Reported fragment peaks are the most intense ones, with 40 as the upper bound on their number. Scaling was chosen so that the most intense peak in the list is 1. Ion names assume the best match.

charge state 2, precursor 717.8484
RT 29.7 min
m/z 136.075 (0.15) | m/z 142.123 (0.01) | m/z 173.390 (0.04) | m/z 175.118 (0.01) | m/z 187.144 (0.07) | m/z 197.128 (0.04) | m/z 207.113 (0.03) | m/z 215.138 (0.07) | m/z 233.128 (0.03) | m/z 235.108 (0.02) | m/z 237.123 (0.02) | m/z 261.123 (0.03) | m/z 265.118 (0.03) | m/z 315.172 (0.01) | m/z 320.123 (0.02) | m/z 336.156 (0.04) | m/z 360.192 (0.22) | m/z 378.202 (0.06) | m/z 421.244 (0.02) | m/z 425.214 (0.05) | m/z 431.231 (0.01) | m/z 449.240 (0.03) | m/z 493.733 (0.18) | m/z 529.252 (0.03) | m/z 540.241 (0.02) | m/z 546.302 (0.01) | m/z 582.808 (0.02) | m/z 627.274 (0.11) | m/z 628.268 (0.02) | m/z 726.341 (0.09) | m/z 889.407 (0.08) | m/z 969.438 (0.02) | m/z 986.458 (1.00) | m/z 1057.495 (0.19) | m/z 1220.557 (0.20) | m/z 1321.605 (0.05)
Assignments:
136.075 → immonium Y
175.118 → y(1)
187.144 → a(2)
197.128 → b(2)-H2O
207.113 → int. YA-CO
215.138 → b(2)
233.128 → int. PY-CO
235.108 → int. YA
237.123 → int. TY-CO
261.123 → int. PY
265.118 → int. TY
336.156 → int. TYA
360.192 → b(3)-H2O
378.202 → b(3)
421.244 → a(4)
425.214 → y(3)
431.231 → b(4)-H2O
449.240 → b(4)
493.733 → y(8)²⁺
529.252 → y(9)²⁺
540.241 → y(4)
627.274 → y(5)
726.341 → y(6)
889.407 → y(7)
969.438 → y(8)-NH3
986.458 → y(8)
1057.495 → y(9)
1220.557 → y(10)
1321.605 → y(11)
Match: ITYAPYVSDYSR [very high, 99%]
PTMs: none
Molecular formula: C66H95N15O21
Precursor mass error: -0.3 ppm
Matched intensity: 96%
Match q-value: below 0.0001
Protein match: Permease for cytosine/purine, uracil, thiamine, allantoin (FEAC_11380, A0A0D8FXL2)
Position in protein: 221-232
Neutral mass: 1433.682 Da

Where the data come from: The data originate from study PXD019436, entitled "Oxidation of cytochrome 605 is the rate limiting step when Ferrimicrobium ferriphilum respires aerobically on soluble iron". Species sampled: Ferrimicrobium acidiphilum DSM 19497. Sample details: run type: fraction series; strain: DSM 19497; material: cells; fraction: basic reverse phase fraction 09. The enzyme used for digestion was trypsin. Data were collected with HCD fragmentation on Orbitrap Fusion.